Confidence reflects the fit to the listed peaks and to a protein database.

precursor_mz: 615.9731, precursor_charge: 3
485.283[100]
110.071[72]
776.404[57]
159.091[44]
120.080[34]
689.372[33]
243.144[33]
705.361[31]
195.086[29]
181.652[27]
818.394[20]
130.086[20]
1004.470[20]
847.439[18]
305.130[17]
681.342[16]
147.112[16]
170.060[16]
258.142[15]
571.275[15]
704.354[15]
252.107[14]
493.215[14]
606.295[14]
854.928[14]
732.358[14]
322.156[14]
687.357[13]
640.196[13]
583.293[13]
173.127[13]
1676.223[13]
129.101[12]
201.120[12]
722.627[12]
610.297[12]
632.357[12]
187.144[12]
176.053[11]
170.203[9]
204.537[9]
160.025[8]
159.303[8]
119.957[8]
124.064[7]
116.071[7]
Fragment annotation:
147.112: y1 +K
681.342: y5
818.394: y6 +H
1004.470: y7 +W
571.275: y8++ +H
854.928: y15++
195.086: b2 +HG
252.107: b3 +G
493.215: b6 +PGS
606.295: b7 +I
705.361: b8 +V
583.293: b11++ +HWH
704.354: b13++ +LE
129.101: y1-H2O
130.086: y1-NH3
258.142: y2-H2O
687.357: b8-H2O
610.297: p-NH3+++
110.071: immonium H
159.091: immonium W
Putative peptide: HGGPGSIVHWHLEYEK
Confidence: 0.99
Precursor error: +0.9 ppm; Bond coverage: 11 of 15; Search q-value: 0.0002; Neutral mass: 1844.897 Da

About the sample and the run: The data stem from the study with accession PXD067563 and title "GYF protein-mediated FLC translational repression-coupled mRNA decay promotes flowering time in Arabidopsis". Taxon: Arabidopsis thaliana. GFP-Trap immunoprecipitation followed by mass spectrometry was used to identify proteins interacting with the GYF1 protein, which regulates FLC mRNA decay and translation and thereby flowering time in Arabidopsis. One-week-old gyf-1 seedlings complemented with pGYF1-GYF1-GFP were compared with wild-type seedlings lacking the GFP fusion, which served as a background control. Recorded for this sample: material: seedlings; time: 1 week old; genotype: gyf-1 complemented with pGYF1-GYF1-GFP; treatment: GFP-Trap pull-down; extract: GFP-Trap immunoprecipitate, on-bead digest. Digestion was done with trypsin. Instrument: Orbitrap Eclipse; fragmentation: HCD.